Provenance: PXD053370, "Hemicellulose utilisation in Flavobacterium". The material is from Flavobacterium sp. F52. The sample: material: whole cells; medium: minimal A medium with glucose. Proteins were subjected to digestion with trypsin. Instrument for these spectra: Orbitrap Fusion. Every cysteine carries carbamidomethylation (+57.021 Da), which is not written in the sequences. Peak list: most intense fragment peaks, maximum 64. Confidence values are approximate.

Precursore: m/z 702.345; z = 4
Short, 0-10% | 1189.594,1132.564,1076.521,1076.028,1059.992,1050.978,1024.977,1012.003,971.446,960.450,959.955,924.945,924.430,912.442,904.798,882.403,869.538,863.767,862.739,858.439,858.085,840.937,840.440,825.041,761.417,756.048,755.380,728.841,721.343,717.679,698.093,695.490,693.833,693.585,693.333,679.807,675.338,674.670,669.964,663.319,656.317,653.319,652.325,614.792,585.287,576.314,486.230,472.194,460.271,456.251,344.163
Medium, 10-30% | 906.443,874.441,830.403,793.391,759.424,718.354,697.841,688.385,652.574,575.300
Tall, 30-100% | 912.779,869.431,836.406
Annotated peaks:
y4: 460.27
y5: 575.30
y22^4+: 652.33
y22^4+ isotope: 652.57
b6: 656.32
y17^3+: 674.67
y6: 688.39
y12^2+: 697.84
precursor-NH3^4+: 698.09
y18^3+: 717.68
y19^3+: 755.38
y7: 759.42
y20^3+: 793.39
y21^3+: 836.41
y22^3+: 869.43
y8: 874.44
y23^3+: 912.44
b18-H2O^2+: 1050.98
b18^2+: 1059.99
y18^2+: 1076.03
y18^2+ isotope: 1076.52
y19^2+: 1132.56
y20^2+: 1189.59
Candidate: AEVENIEDIDKREDIYDAIDALEK
Estimated probability: 99%
Molecular formula: C120H192N30O47
Monoisotopic mass: 2805.3556 Da
Backbone bonds with an ion: 13 of 23
Precursor neutral mass: 2805.351 Da
Stretches of unproven order: D8-R12, E13-Y16, A21-K24